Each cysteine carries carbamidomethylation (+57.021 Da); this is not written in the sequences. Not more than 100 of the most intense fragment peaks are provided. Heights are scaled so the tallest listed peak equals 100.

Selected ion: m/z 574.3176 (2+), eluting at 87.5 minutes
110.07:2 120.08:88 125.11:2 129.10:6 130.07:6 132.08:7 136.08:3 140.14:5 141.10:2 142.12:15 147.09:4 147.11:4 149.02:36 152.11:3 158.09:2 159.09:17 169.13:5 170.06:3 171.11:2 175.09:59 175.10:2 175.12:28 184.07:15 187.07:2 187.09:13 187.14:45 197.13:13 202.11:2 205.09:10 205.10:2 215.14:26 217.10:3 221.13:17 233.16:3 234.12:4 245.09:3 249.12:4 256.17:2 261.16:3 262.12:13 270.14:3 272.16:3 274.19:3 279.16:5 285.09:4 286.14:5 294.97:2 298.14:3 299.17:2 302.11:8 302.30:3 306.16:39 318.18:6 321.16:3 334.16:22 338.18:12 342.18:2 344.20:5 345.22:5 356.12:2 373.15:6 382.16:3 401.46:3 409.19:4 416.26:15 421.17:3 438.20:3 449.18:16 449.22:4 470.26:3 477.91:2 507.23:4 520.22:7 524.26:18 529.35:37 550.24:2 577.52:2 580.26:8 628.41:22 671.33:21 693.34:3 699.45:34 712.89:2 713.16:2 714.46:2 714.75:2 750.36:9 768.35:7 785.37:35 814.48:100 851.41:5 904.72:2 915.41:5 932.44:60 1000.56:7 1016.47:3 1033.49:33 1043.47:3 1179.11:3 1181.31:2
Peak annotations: 175.12 -> y1 +R; 274.19 -> y2 +V; 345.22 -> y3 +A; 416.26 -> y4 +A; 529.35 -> y5 +L; 628.41 -> y6 +V; 699.45 -> y7 +A; 814.48 -> y8 +D; 1000.56 -> y9 +W; 334.16 -> b2 +FW; 449.18 -> b3 +D; 520.22 -> b4 +A; 158.09 -> y1-NH3; 306.16 -> a2; 256.17 -> int(LAA); 286.14 -> int(DAV); 373.15 -> int(WDA); 120.08 -> immonium F; 159.09 -> immonium W
Interpretation: FWDAVLAAVR
Match confidence: 99%
Next best: none
Calculated monoisotopic mass: 1146.6186 Da
Share of listed intensity explained: 40%
Bond coverage: 9 of 9
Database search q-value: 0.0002
Protein: Xpg i-region protein (A0A0F7SG56)
Location: 762-771

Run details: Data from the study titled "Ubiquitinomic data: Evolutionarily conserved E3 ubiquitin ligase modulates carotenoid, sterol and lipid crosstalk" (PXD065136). Source organism: Phaffia rhodozyma. Experimental condition: strain: CBS 6938; genotype: wild type; material: cells; time: 12 h culture; extract: K-ε-GG ubiquitin remnant peptide enrichment. Enzyme used for proteolysis: trypsin. Mass spectrometer: Q Exactive HF-X. Fragmentation method: HCD.